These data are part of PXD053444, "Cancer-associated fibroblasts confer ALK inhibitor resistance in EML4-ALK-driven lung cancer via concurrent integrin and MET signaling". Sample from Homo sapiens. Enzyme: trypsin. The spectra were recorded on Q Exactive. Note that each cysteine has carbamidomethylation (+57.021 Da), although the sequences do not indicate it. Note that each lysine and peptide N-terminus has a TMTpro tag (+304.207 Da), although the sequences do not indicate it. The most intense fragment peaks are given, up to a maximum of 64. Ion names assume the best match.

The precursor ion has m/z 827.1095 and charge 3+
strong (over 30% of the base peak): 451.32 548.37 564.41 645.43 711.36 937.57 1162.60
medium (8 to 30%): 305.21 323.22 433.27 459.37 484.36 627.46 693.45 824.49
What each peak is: 451.32 y1+; 693.45 y3+; 824.49 y4+; 937.57 y5+; 433.27 b1+; 711.36 b3+; 305.21 intact tag
Candidates, best first: {"QYDAGRDGFIDLMELK": "highly likely, 90%"}
Elemental formula: C98[13C]14H177N23[15N]4O33S
Precursor mass error: -0.3 ppm
Backbone bonds with an ion: 6 of 15
Neutral mass: 2478.307 Da